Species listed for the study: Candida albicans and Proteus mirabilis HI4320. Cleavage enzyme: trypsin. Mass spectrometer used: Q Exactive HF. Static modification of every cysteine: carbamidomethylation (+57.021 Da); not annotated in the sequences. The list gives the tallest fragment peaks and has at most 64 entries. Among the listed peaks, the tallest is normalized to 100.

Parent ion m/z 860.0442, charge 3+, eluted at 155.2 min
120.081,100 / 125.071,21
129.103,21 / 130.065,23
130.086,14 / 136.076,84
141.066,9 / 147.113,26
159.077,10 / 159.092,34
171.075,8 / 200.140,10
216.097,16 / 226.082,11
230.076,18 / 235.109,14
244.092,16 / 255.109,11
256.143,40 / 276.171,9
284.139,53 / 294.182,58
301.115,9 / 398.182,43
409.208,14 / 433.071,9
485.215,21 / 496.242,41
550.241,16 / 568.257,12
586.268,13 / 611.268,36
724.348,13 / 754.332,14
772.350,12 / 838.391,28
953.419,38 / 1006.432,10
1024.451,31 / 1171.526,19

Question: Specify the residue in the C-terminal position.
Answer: Lysine, written K.

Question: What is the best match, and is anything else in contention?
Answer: PWNSTWYAGTNEFADNLDSDFK
Posterior probability: 99%

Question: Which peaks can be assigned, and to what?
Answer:
immonium F 120.081
immonium Y 136.076
y2 294.182
b2 284.139
b3 398.182
y4 496.242
a2 256.143
y8 953.419
y5 611.268
immonium W 159.092
y9 1024.451
y7 838.391
y1 147.113
y1-H2O 129.103
b4 485.215
y10 1171.526
DN internal 230.076
TN internal 216.097
NE internal 244.092
y3 409.208
b6-H2O 754.332
y1-NH3 130.086
YA internal 235.109
b5 586.268
y6 724.348
b5-H2O 568.257
b6 772.350
NE-H2O internal 226.082
GT internal 159.077
b8 1006.432
GT-H2O internal 141.066
ADN internal 301.115
y2-H2O 276.171

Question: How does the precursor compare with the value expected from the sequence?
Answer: The computed m/z is 860.0434; the error is therefore +0.9 ppm.

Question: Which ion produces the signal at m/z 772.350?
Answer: The ion at m/z 772.350 is b6, corresponding to the first 6 residues (PWNSTW), charge 1+.

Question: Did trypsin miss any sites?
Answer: None present.